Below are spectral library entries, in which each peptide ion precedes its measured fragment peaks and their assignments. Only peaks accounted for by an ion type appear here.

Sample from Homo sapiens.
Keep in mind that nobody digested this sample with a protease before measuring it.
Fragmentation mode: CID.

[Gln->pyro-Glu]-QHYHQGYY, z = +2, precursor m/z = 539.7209
peak 221.104 / 7 "a2"; peak 249.098 / 23 "b2"; peak 339.142 / 4 "b5++"; peak 345.145 / 17 "y2"; peak 349.149 / 4 "int. QGY"; peak 367.654 / 25 "b6++"; peak 402.165 / 3 "y3"; peak 412.161 / 17 "b3"
peak 440.176 / 3 "b7-H2O++"; peak 440.673 / 4 "b7-NH3++"; peak 449.185 / 100 "b7++"; peak 512.210 / 4 "y4-H2O"; peak 521.223 / 19 "a4"; peak 530.221 / 15 "y4"; peak 530.713 / 22 "precursor-H2O++"; peak 531.210 / 56 "precursor-NH3++"
peak 549.221 / 13 "b4"; peak 667.285 / 16 "y5"; peak 677.280 / 24 "b5"; peak 734.300 / 55 "b6"; peak 813.323 / 3 "y6-NH3"; peak 830.348 / 21 "y6"; peak 880.341 / 4 "b7-NH3"; peak 897.363 / 91 "b7"
Reliability: near certain

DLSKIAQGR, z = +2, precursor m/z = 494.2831
peak 229.115 / 12 "b2"; peak 232.139 / 7 "y2"; peak 316.149 / 11 "b3"; peak 336.709 / 22 "y6++"; peak 360.198 / 11 "y3"; peak 371.219 / 7 "y7-H2O++"; peak 380.228 / 75 "y7++"; peak 427.766 / 9 "y8-H2O++"
peak 431.236 / 92 "y4"; peak 436.770 / 63 "y8++"; peak 485.274 / 32 "precursor-H2O++"; peak 485.771 / 94 "precursor-NH3++"; peak 544.320 / 100 "y5"; peak 557.327 / 22 "b5"; peak 672.410 / 14 "y6"; peak 759.443 / 16 "y7"
Reliability: very likely

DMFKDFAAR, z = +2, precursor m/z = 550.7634
peak 219.080 / 13 "a2"; peak 247.072 / 12 "b2"; peak 317.192 / 11 "y3"; peak 354.198 / 12 "y6++"; peak 394.142 / 5 "b3"; peak 418.729 / 4 "y7-H2O++"; peak 427.730 / 62 "y7++"; peak 464.262 / 50 "y4"
peak 493.250 / 93 "y8++"; peak 579.289 / 100 "y5"; peak 637.266 / 23 "b5"; peak 707.385 / 59 "y6"; peak 854.455 / 28 "y7"
Reliability: near certain

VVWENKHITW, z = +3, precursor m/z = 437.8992
peak 171.149 / 8 "a2"; peak 199.144 / 6 "b2"; peak 306.146 / 1 "y2"; peak 455.233 / 2 "y7-H2O++"; peak 464.237 / 2 "y7++"; peak 548.271 / 2 "y8-H2O++"; peak 548.768 / 2 "y8-NH3++"; peak 554.300 / 2 "b9++"
peak 557.278 / 100 "y8++"; peak 606.812 / 10 "y9++"
Reliability: near certain